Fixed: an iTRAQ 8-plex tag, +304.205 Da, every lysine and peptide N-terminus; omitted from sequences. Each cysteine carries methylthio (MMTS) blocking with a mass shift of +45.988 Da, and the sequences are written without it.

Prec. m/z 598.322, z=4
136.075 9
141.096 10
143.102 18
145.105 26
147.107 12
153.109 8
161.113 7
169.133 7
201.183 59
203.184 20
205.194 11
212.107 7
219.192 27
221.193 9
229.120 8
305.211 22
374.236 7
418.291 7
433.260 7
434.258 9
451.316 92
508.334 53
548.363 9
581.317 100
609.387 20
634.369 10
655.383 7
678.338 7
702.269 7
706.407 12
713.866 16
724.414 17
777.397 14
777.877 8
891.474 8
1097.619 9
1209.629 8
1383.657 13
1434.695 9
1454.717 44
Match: EEFDRLDSSAVLDTGK (99%)
Elemental formula: C89[13C]14H168N26[15N]2O36 | Calculated mass: 2389.2586 Da | Bonds covered: 9 of 15 | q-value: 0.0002 | Protein match: Leucine-rich PPR motif-containing protein, mitochondrial (LRPPRC, P42704) | Position in protein: 735-750 | Species: Homo sapiens
What each peak is:
136.075 9 ?
141.096 10 ?
143.102 18 ?
145.105 26 ?
147.107 12 ?
153.109 8 ?
161.113 7 ?
169.133 7 ?
201.183 59 ?
203.184 20 ?
205.194 11 ?
212.107 7 ?
219.192 27 ?
221.193 9 ?
229.120 8 ?
305.211 22 whole tag
374.236 7 ?
418.291 7 ?
433.260 7 ?
434.258 9 b1
451.316 92 y1
508.334 53 y2
548.363 9 ?
581.317 100 ?
609.387 20 y3
634.369 10 ?
655.383 7 ?
678.338 7 ?
702.269 7 ?
706.407 12 y4-H2O
713.866 16 ?
724.414 17 y4
777.397 14 b11++
777.877 8 ?
891.474 8 ?
1097.619 9 ?
1209.629 8 b7
1383.657 13 b9
1434.695 9 ?
1454.717 44 b10

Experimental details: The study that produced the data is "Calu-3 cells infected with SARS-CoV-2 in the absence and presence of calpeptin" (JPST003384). Species: Homo sapiens. Experimental condition: strain: Calu-3; material: cells. The digesting enzyme was trypsin. Measured on TripleTOF 5600.